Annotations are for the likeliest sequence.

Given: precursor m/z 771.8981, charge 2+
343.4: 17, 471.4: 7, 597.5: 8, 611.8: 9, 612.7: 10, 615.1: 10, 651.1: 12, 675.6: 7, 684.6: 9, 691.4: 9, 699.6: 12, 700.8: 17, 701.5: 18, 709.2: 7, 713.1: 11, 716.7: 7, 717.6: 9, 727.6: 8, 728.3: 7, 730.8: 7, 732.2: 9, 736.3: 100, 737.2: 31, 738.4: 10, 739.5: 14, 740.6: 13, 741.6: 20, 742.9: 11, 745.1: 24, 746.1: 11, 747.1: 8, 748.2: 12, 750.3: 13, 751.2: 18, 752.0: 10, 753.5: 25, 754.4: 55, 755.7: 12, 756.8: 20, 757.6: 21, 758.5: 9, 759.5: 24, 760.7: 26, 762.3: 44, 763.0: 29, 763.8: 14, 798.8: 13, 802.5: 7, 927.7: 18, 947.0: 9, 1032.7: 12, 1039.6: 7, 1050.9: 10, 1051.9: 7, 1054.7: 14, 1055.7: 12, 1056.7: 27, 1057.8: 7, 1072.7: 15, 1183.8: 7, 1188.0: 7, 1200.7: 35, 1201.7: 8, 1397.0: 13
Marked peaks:
y3+	343.4
y4+	471.4
y6+	684.6
y8+	927.7
y9+	1056.7
y10+	1188.0
y11++	651.1
b9+	1072.7
b10+	1200.7
y9-NH3+	1039.6
b6-H2O+	727.6
b9-H2O+	1054.7
b10-NH3+	1183.8
a6+	717.6
y9+ isotope	1057.8
b10+ isotope	1201.7
Call: EILMEENNVQPVK
Certainty: 0.99
Next best: none in contention
Modifications: none | Elemental formula: C66H111N17O23S | Monoisotopic mass: 1541.7759 Da | Share of listed intensity explained: 21% | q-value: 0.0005 | Protein: Serine/threonine-protein phosphatase (SELMODRAFT_228841, D8R682) | Precursor neutral mass: 1541.782 Da | Order not fixed by the main ion series: E1-I2, E6-N7, N8-V9, P11-K13

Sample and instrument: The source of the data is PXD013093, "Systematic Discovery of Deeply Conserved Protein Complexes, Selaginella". Sample from Selaginella moellendorffii. Experimental condition: run type: fraction series; material: green tissue; extract: native protein extract, size exclusion chromatography; fraction: SEC fraction 20. Enzyme: trypsin. Mass spectrometer used: Orbitrap Fusion Lumos. Expect fragment mass errors of up to 0.5 m/z.